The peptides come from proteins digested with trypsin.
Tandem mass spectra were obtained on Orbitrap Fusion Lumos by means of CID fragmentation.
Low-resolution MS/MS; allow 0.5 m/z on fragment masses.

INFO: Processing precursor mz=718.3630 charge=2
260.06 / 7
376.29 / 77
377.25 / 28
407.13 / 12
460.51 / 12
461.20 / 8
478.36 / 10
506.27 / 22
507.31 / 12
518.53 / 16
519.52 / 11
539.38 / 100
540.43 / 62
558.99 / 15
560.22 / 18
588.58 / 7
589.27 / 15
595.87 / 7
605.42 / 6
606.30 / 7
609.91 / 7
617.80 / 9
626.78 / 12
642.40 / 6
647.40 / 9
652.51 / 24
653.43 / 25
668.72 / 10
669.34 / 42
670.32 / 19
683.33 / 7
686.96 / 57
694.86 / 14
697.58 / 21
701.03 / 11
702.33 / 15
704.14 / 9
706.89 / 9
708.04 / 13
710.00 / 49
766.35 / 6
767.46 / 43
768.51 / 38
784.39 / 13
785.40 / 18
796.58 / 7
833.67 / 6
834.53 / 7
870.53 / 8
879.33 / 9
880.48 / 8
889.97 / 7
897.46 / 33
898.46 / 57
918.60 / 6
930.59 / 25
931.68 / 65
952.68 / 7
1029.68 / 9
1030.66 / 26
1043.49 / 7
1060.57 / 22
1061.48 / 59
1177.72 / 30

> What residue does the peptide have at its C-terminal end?
Lysine, i.e. K.

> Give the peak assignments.
ion	m/z
b2	260.06
y1	376.29
y1 isotope	377.25
b3	407.13
b4	506.27
y2	539.38
y3	652.51
b5	669.34
b5 isotope	670.32
b6-H2O	766.35
y4	767.46
b6	784.39
b7	897.46
y5	930.59
y6	1029.68
b8-NH3	1043.49
b8	1060.57

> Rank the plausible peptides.
#1 VC[Carbamidomethyl]M[Oxidation]VYDLYK[TMT6plex], 99%